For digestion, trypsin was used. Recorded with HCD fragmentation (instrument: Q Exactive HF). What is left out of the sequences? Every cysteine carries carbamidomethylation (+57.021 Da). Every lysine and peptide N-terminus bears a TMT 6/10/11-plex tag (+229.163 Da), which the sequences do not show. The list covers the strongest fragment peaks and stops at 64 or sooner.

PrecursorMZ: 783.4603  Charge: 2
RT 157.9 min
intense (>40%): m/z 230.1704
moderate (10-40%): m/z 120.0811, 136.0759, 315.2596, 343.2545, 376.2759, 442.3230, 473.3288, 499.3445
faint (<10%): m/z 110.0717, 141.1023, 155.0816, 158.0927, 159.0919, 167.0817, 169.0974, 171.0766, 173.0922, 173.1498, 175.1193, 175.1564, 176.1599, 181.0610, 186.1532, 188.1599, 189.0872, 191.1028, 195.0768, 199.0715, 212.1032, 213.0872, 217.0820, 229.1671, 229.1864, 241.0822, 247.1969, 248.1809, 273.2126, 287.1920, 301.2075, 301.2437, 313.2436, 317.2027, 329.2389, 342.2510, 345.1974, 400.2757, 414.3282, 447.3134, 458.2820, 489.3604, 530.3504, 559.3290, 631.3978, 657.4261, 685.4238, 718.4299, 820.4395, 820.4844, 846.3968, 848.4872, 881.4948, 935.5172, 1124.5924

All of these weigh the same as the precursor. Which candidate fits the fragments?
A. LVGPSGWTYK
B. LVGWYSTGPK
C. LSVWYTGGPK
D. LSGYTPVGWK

B, sequence LVGWYSTGPK. Match counts for b and y ions: 5 for A, 13 for B, 4 for C and 3 for D.

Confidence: high
Peak labels: y1 376.2759 | y2 473.3288 | y3 530.3504 | y4 631.3978 | y5 718.4299 | y6 881.4948 | y8 1124.5924 | b1 343.2545 | b2 442.3230 | b3 499.3445 | b4 685.4238 | b5 848.4872 | b6 935.5172 | a1 315.2596 | a2 414.3282 | a4 657.4261 | int(GP) 155.0816 | int(ST-H2O) 171.0766 | int(ST) 189.0872 | Imm-Y 136.0759 | Imm-W 159.0919 | cleaved tag 230.1704